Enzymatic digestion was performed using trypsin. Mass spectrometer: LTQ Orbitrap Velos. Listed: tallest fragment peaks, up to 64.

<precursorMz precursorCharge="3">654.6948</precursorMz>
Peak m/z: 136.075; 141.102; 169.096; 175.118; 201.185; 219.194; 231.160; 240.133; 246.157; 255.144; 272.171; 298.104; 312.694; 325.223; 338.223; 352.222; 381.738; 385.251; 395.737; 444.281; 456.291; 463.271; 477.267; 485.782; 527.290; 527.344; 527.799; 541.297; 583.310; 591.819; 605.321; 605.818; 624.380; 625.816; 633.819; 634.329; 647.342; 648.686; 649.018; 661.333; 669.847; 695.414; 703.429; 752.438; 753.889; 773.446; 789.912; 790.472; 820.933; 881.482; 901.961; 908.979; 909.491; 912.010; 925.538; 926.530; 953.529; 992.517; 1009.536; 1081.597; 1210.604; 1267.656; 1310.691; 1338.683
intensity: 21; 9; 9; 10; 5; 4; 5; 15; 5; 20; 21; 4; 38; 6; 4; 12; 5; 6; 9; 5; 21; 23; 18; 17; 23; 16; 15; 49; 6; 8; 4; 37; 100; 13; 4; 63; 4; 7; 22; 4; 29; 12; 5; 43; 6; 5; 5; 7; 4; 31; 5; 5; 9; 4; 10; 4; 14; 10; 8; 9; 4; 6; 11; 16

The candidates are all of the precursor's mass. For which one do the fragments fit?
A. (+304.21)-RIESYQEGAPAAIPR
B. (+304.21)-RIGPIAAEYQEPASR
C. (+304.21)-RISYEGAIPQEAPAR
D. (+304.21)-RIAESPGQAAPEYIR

Choice A ((+304.21)-RIESYQEGAPAAIPR).

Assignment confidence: confident
What each peak is:
Imm-Y: 136.075
int. AP-CO: 141.102
int. AP: 169.096
y1: 175.118
b1(2+): 231.160
int. APA: 240.133
y2-NH3: 255.144
y2: 272.171
y6(2+): 312.694
b3(2+): 352.222
y3: 385.251
b4(2+): 395.737
y4: 456.291
b5(2+): 477.267
b6(2+): 541.297
b7(2+): 605.818
y6: 624.380
b8-NH3(2+): 625.816
b8(2+): 634.329
prec-H2O(3+): 648.686
prec-NH3(3+): 649.018
b9-NH3(2+): 661.333
b9(2+): 669.847
y7: 695.414
b3: 703.429
y8: 752.438
b11(2+): 753.889
b4-NH3: 773.446
b4: 790.472
y9: 881.482
a5: 925.538
b5: 953.529
y10-NH3: 992.517
y10: 1009.536
b6: 1081.597
b8: 1267.656
a9: 1310.691
b9: 1338.683